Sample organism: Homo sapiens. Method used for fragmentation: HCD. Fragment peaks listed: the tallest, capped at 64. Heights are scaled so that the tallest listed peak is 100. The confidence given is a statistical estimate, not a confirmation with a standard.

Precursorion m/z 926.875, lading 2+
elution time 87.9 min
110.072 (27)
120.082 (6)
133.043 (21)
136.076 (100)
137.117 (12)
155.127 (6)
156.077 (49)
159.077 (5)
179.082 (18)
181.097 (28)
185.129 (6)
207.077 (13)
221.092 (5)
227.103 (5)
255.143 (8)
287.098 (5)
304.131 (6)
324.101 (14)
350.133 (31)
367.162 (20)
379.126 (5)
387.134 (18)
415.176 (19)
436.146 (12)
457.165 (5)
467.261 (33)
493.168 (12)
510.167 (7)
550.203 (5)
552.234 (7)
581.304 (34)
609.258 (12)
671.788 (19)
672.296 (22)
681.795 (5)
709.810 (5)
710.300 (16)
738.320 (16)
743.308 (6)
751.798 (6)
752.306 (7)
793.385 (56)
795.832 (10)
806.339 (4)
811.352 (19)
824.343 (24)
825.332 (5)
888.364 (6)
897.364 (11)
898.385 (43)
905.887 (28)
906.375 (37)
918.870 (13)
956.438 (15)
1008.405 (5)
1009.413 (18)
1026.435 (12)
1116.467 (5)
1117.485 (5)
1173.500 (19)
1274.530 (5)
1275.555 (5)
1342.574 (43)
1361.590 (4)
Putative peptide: [Acetyl]-YGDGGSTFQSTTGHC[Carbamidomethyl]VH
Reliability: 90%
Elemental formula: C77H109N23O29S | Calculated monoisotopic mass: 1851.7482 Da | Bond coverage: 15 of 16 | Source protein: Heterogeneous nuclear ribonucleoprotein H (HNRNPH1, P31943) | Position in protein: 276-292 | Taxon: Homo sapiens | Observed mass: 1851.735 Da | Order taken from the database: S6-T7
Peak annotations:
110.072 (27) "Imm-H"
120.082 (6) "Imm-F"
133.043 (21) "Imm-C(cam)"
136.076 (100) "Imm-Y"
137.117 (12) "?"
155.127 (6) "?"
156.077 (49) "y(1)"
159.077 (5) "int(TG)"
179.082 (18) "?"
181.097 (28) "?"
185.129 (6) "?"
207.077 (13) "?"
221.092 (5) "?"
227.103 (5) "?"
255.143 (8) "y(2)"
287.098 (5) "int(GDGG)"
304.131 (6) "?"
324.101 (14) "?"
350.133 (31) "a(3)"
367.162 (20) "?"
379.126 (5) "?"
387.134 (18) "?"
415.176 (19) "y(3)"
436.146 (12) "?"
457.165 (5) "?"
467.261 (33) "?"
493.168 (12) "?"
510.167 (7) "?"
550.203 (5) "?"
552.234 (7) "y(4)"
581.304 (34) "?"
609.258 (12) "y(5)"
671.788 (19) "?"
672.296 (22) "y(12)-H2O 2+"
681.795 (5) "?"
709.810 (5) "y(13) 2+"
710.300 (16) "y(6)"
738.320 (16) "y(14) 2+"
743.308 (6) "?"
751.798 (6) "?"
752.306 (7) "?"
793.385 (56) "?"
795.832 (10) "y(15) 2+"
806.339 (4) "?"
811.352 (19) "y(7)"
824.343 (24) "y(16) 2+"
825.332 (5) "?"
888.364 (6) "?"
897.364 (11) "?"
898.385 (43) "y(8)"
905.887 (28) "?"
906.375 (37) "?"
918.870 (13) "?"
956.438 (15) "?"
1008.405 (5) "?"
1009.413 (18) "y(9)-NH3"
1026.435 (12) "y(9)"
1116.467 (5) "?"
1117.485 (5) "?"
1173.500 (19) "y(10)"
1274.530 (5) "?"
1275.555 (5) "?"
1342.574 (43) "?"
1361.590 (4) "y(12)"